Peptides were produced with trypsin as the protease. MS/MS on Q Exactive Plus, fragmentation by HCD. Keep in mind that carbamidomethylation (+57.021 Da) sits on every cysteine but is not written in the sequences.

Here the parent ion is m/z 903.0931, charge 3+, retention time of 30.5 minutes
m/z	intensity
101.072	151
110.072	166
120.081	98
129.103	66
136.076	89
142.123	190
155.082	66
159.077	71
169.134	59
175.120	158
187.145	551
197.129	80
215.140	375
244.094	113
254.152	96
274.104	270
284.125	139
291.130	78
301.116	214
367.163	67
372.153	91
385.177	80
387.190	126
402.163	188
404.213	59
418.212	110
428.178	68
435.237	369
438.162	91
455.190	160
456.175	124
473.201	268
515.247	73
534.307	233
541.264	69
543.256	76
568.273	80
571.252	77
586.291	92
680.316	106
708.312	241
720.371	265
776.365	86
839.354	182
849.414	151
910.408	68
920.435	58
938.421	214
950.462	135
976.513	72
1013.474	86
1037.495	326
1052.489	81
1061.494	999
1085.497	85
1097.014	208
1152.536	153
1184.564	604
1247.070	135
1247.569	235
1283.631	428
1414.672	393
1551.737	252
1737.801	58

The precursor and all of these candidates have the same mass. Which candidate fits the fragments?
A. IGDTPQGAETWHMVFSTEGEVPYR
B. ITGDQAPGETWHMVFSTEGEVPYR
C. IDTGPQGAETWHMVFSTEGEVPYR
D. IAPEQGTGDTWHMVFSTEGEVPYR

ITGDQAPGETWHMVFSTEGEVPYR, labeled B.

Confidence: 99%
Fragment assignments:
175.120  y1
435.237  y3
534.307  y4
720.371  y6
849.414  y7
950.462  y8
1037.495  y9
1184.564  y10
1283.631  y11
1414.672  y12
1551.737  y13
776.365  y13++
1737.801  y14
1061.494  y18++
1097.014  y19++
1247.070  y22++
215.140  b2
387.190  b4
515.247  b5
586.291  b6
418.212  y3-NH3
1052.489  y18-H2O++
1152.536  y20-NH3++
197.129  b2-H2O
254.152  b3-H2O
568.273  b6-H2O
187.145  a2
155.082  int PG
159.077  int TG
244.094  int DQ
274.104  int TGD
284.125  int PGE
301.116  int GDQ
372.153  int GDQA
385.177  int PGET
402.163  int TGDQ
455.190  int WHM
571.252  int PGETW
708.312  int PGETWH
101.072  immonium Q
110.072  immonium H
120.081  immonium F
136.076  immonium Y
1247.569  y22++ iso1